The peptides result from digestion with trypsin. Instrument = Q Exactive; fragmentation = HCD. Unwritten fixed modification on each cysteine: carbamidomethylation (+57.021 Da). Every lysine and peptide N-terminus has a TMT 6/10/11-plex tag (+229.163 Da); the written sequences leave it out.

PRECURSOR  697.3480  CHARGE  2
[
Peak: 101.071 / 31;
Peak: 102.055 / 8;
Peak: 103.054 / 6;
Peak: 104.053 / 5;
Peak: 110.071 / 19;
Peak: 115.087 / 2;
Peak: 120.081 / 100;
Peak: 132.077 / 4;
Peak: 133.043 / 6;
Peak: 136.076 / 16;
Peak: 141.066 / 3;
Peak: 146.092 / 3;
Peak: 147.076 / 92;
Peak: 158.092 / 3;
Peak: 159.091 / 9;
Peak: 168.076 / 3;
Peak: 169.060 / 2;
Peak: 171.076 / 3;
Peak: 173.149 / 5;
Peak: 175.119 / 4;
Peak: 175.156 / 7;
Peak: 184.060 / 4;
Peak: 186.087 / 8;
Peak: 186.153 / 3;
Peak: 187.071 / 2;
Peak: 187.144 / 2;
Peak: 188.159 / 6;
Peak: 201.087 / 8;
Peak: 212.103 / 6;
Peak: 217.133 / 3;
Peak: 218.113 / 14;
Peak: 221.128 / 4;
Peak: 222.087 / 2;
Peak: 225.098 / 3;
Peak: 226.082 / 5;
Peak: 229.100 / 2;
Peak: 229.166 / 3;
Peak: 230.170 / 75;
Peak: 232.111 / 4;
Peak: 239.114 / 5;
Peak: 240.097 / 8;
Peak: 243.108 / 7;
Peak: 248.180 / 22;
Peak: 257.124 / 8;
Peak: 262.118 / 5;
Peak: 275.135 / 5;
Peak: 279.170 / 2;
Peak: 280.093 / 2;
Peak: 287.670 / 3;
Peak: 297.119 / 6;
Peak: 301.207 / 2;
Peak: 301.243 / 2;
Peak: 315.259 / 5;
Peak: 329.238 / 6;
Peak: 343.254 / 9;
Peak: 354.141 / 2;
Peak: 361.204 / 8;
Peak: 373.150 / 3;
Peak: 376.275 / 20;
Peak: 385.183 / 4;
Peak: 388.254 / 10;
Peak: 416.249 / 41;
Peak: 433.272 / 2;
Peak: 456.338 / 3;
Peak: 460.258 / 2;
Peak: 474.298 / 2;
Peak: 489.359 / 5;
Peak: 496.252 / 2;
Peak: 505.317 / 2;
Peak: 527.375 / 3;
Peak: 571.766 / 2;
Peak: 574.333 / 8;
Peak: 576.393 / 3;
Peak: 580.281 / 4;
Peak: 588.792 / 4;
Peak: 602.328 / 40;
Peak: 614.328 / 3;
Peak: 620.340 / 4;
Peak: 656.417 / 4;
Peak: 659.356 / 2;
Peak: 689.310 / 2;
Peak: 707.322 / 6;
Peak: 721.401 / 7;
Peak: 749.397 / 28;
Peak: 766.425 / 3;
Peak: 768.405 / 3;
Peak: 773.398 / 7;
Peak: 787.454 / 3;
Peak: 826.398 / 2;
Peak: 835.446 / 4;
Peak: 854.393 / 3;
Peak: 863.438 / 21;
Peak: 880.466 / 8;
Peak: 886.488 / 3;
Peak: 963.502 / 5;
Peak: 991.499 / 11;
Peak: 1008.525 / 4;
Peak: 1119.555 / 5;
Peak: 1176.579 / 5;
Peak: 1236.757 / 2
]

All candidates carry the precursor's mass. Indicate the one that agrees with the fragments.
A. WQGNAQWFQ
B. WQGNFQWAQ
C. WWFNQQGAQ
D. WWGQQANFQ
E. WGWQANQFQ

C, i.e. WWFNQQGAQ. A count of matched b and y ions gives 2 for A, 4 for B, 10 for C, 4 for D and 3 for E.

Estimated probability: 0.99
Ion assignments: immonium F at 120.081; y1 at 147.076; cleaved tag at 230.170; b1 at 416.249; b2 at 602.328; immonium Q at 101.071; b3 at 749.397; b4 at 863.438; y2 at 218.113; b5 at 991.499; a1 at 388.254; immonium W at 159.091; y3-H2O at 257.124; y2-NH3 at 201.087; a2 at 574.333; int(QG) at 186.087; a3 at 721.401; int(NQ) at 243.108; int(FN) at 262.118; a5 at 963.502; b7 at 1176.579; y3 at 275.135; b6 at 1119.555; a4 at 835.446; y4-H2O at 385.183; int(QG-CO) at 158.092